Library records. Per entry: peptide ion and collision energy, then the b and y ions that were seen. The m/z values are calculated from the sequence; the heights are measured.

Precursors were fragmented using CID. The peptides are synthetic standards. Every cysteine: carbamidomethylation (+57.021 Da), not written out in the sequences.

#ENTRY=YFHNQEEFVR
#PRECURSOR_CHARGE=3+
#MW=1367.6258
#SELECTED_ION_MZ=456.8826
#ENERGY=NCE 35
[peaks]
175.119 ... 0.15 y1
211.132 ... 0.04 y3^2+
274.187 ... 0.19 y2
281.624 ... 0.04 b4^2+
311.139 ... 0.03 b2
340.174 ... 0.01 y5^2+
345.653 ... 0.17 b5^2+
404.203 ... 0.03 y6^2+
410.175 ... 0.48 b6^2+
421.256 ... 1.00 y3
448.198 ... 0.25 b3
461.225 ... 0.01 y7^2+
474.696 ... 0.30 b7^2+
529.754 ... 0.31 y8^2+
548.230 ... 0.05 b8^2+
550.298 ... 0.92 y4
562.241 ... 0.05 b4
597.764 ... 0.02 b9^2+
603.289 ... 0.45 y9^2+
679.341 ... 0.22 y5
690.299 ... 0.12 b5
807.400 ... 0.01 y6
819.342 ... 0.09 b6
921.442 ... 0.01 y7
948.385 ... 0.04 b7
1095.453 ... 0.01 b8

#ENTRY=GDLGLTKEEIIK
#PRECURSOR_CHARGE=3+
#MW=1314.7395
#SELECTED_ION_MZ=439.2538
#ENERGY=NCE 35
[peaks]
147.113 ... 0.02 y1
173.056 ... 0.11 b2
187.144 ... 0.01 y3^2+
251.665 ... 0.01 y4^2+
260.197 ... 0.02 y2
286.140 ... 0.08 b3
316.187 ... 0.02 y5^2+
343.161 ... 0.13 b4
343.198 ... 0.13 b7^2+
373.281 ... 0.04 y3
380.234 ... 0.05 y6^2+
430.758 ... 0.33 y7^2+
456.245 ... 0.05 b5
472.240 ... 0.02 b9^2+
487.300 ... 0.25 y8^2+
502.324 ... 0.05 y4
515.811 ... 1.00 y9^2+
528.782 ... 0.02 b10^2+
557.293 ... 0.03 b6
572.353 ... 0.85 y10^2+
585.324 ... 0.04 b11^2+
629.866 ... 0.05 y11^2+
631.366 ... 0.21 y5
685.388 ... 0.01 b7
759.461 ... 0.01 y6
814.430 ... 0.01 b8
860.509 ... 0.01 y7
943.473 ... 0.01 b9
1056.557 ... 0.01 b10

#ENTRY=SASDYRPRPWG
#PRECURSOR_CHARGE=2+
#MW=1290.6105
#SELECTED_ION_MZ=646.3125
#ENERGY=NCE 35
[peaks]
246.108 ... 0.01 b3
262.119 ... 0.01 y2
340.654 ... 0.01 b6^2+
359.171 ... 0.03 y3
361.135 ... 0.01 b4
384.717 ... 0.01 y6^2+
389.180 ... 0.01 b7^2+
466.248 ... 1.00 y7^2+
515.273 ... 0.02 y4
515.757 ... 0.02 b9^2+
523.762 ... 0.02 y8^2+
524.199 ... 0.02 b5
567.278 ... 0.01 y9^2+
602.797 ... 0.03 y10^2+
608.797 ... 0.02 b10^2+
612.325 ... 0.13 y5
680.300 ... 0.05 b6
768.426 ... 0.01 y6
777.353 ... 0.01 b7
931.490 ... 0.01 y7
933.454 ... 0.02 b8
1030.506 ... 0.01 b9
1046.517 ... 0.01 y8
1133.549 ... 0.01 y9

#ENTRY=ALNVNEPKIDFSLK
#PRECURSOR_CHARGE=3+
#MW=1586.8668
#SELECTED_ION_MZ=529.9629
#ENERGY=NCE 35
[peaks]
174.118 ... 0.01 y3^2+
185.128 ... 0.05 b2
260.197 ... 0.01 y2
299.171 ... 0.01 b3
347.229 ... 0.01 y3
398.240 ... 0.01 b4
433.740 ... 0.01 b8^2+
474.282 ... 0.03 y8^2+
490.282 ... 0.02 b9^2+
494.297 ... 0.01 y4
512.283 ... 0.01 b5
538.803 ... 0.01 y9^2+
547.796 ... 0.01 b10^2+
595.824 ... 0.05 y10^2+
609.324 ... 0.01 y5
641.325 ... 0.01 b6
645.359 ... 0.11 y11^2+
664.846 ... 0.01 b12^2+
702.380 ... 1.00 y12^2+
721.388 ... 0.01 b13^2+
722.408 ... 0.01 y6
738.378 ... 0.01 b7
758.922 ... 0.02 y13^2+
850.503 ... 0.01 y7
866.473 ... 0.01 b8
947.556 ... 0.01 y8
1076.599 ... 0.01 y9
1094.584 ... 0.01 b10
1190.642 ... 0.01 y10

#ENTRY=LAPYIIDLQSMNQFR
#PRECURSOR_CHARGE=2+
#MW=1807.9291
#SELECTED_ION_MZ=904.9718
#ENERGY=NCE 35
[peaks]
282.181 ... 0.01 b3
322.187 ... 0.04 y2
445.245 ... 0.02 b4
450.246 ... 0.03 y3
558.329 ... 0.08 b5
564.289 ... 0.15 y4
626.311 ... 0.01 y10^2+
671.413 ... 0.09 b6
682.853 ... 0.01 y11^2+
695.329 ... 0.07 y5
764.385 ... 0.01 y12^2+
782.361 ... 0.25 y6
786.440 ... 0.06 b7
812.911 ... 1.00 y13^2+
848.430 ... 0.02 y14^2+
899.524 ... 0.01 b8
910.420 ... 0.10 y7
1023.504 ... 0.10 y8
1027.582 ... 0.14 b9
1114.614 ... 0.03 b10
1138.531 ... 0.16 y9
1245.655 ... 0.05 b11
1251.615 ... 0.15 y10
1359.698 ... 0.01 b12
1364.699 ... 0.03 y11
1487.756 ... 0.04 b13
1527.762 ... 0.01 y12
1624.815 ... 0.01 y13
1634.825 ... 0.03 b14

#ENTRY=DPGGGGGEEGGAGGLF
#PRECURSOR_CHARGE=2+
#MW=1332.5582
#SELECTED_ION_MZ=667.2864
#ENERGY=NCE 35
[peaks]
213.087 ... 0.01 b2
270.108 ... 0.01 b3
279.170 ... 0.08 y2
327.130 ... 0.01 b4
336.192 ... 0.06 y3
384.151 ... 0.03 b5
393.213 ... 0.12 y4
441.173 ... 0.03 b6
464.250 ... 0.08 y5
498.194 ... 0.09 b7
521.272 ... 0.12 y6
578.293 ... 0.26 y7
627.237 ... 0.29 b8
707.336 ... 0.14 y8
756.279 ... 0.25 b9
813.301 ... 0.09 b10
836.378 ... 0.05 y9
870.322 ... 0.12 b11
893.400 ... 0.03 y10
941.360 ... 0.45 b12
950.421 ... 0.05 y11
998.381 ... 0.18 b13
1007.443 ... 0.04 y12
1055.402 ... 1.00 b14
1121.486 ... 0.01 y14
1168.487 ... 0.31 b15
1218.539 ... 0.02 y15

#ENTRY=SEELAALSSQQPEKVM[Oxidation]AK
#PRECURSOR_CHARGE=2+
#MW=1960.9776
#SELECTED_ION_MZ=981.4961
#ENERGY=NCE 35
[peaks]
346.124 ... 0.08 b3
365.185 ... 0.17 y3
459.209 ... 0.06 b4
464.254 ... 0.14 y4
530.246 ... 0.09 b5
537.784 ... 0.02 y9^2+
581.300 ... 0.01 y10^2+
592.349 ... 0.21 y5
601.283 ... 0.31 b6
681.358 ... 0.06 y12^2+
714.367 ... 0.29 b7
716.877 ... 0.13 y13^2+
721.391 ... 0.04 y6
749.873 ... 0.01 b14^2+
799.407 ... 0.09 b15^2+
801.399 ... 0.18 b8
808.937 ... 0.20 y15^2+
818.444 ... 1.00 y7
873.459 ... 0.18 y16^2+
888.431 ... 0.05 b9
908.443 ... 0.10 b17^2+
946.503 ... 0.18 y8
1016.490 ... 0.08 b10
1074.561 ... 0.10 y9
1144.548 ... 0.42 b11
1161.593 ... 0.54 y10
1241.601 ... 0.02 b12
1248.625 ... 0.92 y11
1361.709 ... 0.34 y12
1370.643 ... 0.08 b13
1432.746 ... 0.22 y13
1498.738 ... 0.05 b14
1503.784 ... 0.12 y14
1597.807 ... 0.32 b15
1744.842 ... 0.10 b16
1745.910 ... 0.06 y16
1815.879 ... 0.04 b17